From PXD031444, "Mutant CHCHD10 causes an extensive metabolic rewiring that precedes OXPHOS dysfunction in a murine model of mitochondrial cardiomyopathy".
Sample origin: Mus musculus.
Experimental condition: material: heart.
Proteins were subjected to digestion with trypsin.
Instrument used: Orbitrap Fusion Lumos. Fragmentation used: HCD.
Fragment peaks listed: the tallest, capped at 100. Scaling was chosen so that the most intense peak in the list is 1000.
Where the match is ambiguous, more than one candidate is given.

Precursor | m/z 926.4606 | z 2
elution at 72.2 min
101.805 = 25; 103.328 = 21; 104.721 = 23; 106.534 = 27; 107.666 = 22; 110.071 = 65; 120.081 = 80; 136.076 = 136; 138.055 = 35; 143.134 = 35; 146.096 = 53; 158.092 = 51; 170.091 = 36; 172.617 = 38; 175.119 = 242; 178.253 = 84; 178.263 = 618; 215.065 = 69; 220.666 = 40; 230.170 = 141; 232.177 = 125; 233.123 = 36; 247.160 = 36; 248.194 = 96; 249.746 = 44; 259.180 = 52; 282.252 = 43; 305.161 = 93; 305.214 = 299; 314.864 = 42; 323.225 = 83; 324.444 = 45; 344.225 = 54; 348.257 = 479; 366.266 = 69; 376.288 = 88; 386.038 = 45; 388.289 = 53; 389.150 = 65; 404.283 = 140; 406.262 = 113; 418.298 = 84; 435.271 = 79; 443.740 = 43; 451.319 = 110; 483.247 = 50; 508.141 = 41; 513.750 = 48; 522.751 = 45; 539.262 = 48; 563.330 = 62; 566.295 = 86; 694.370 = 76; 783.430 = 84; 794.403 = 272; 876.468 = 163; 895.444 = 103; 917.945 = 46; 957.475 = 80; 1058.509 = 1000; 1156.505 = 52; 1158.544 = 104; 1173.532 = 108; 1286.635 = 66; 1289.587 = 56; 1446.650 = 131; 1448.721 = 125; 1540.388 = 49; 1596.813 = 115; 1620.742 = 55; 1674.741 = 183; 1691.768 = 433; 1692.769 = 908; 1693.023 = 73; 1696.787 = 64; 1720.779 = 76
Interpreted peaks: 175.119 (y1 +R); 435.271 (y3 +LF); 563.330 (y4 +Q); 694.370 (y5 +M); 895.444 (y7 +SN); 1058.509 (y8 +Y); 1173.532 (y9 +D); 1446.650 (y11 +C[Carbamidomethyl]L); 406.262 (b1 +[TMTpro]-T); 566.295 (b2 +C[Carbamidomethyl]); 794.403 (b4 +LD); 957.475 (b5 +Y); 1158.544 (b7 +SN); 1289.587 (b8 +M); 158.092 (y1-NH3); 305.161 (y2-NH3); 1156.505 (y9-NH3); 917.945 (parent-NH3++); 389.150 (int C[Carbamidomethyl]LD); 120.081 (immonium F); 136.076 (immonium Y); 305.214 (intact tag)
Peptide: [TMTpro]-TC[Carbamidomethyl]LDYSNMQLFR (very high)
Modified residues: a TMTpro tag on the N-terminus and carbamidomethylation on C2
Chemical formula: C74[13C]7H127N19[15N]2O24S2
Monoisotopic mass: 1850.8980 Da
Explained intensity: 37%
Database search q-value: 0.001
Protein's organism: Mus musculus
Specificity: one end was not made by the enzyme